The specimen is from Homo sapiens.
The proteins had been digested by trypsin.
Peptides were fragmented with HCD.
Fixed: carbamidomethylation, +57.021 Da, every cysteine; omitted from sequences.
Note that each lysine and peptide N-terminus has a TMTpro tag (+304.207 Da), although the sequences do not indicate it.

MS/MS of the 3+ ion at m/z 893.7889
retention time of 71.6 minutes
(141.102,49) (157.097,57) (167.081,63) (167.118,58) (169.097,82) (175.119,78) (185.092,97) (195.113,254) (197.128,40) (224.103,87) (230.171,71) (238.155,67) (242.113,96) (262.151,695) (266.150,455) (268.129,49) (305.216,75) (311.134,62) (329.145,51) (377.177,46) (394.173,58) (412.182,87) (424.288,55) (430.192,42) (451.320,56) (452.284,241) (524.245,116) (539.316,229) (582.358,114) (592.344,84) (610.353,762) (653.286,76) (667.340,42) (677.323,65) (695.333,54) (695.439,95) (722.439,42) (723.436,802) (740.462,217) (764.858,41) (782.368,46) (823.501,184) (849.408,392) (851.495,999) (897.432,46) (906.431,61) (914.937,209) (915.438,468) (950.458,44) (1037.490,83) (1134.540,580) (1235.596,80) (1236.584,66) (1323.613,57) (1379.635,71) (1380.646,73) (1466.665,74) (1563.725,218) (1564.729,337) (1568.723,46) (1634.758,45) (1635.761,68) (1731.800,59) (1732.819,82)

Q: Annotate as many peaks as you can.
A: y1 +R = 175.12, y2 +S = 262.15, y3 +D = 377.18, y4 +F = 524.25, y5 +E = 653.29, y7 +PV = 849.41, y8 +T = 950.46, y9 +S = 1037.49, y10 +P = 1134.54, y11 +T = 1235.60, y13 +GS = 1379.64, y14 +S = 1466.67, y15 +P = 1563.73, y15 2+ = 782.37, y16 +A = 1634.76, y17 +P = 1731.80, y18 2+ +P = 914.94, b1 +F = 452.28, b2 +S = 539.32, b3 +A = 610.35, b4 +L = 723.44, b5 +Q = 851.50, y18-NH3 2+ = 906.43, b3-H2O = 592.34, a1 = 424.29, a3 = 582.36, a4 = 695.44, a5 = 823.50, PA-CO internal = 141.10, PS-CO internal = 157.10, PS-H2O internal = 167.08, PP-CO internal = 167.12, PA internal = 169.10, PS internal = 185.09, PP internal = 195.11, PV internal = 197.13, PSG-H2O internal = 224.10, PSG internal = 242.11, PPA internal = 266.15, PSGS internal = 329.15, PSGST internal = 430.19, intact tag = 305.22, y13 M+1 = 1380.65, y15 M+1 = 1564.73, y16 M+1 = 1635.76

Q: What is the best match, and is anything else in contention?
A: FSALQPPAPSGSTPSTPVEFDSR
Confidence: firm
Next best: none in contention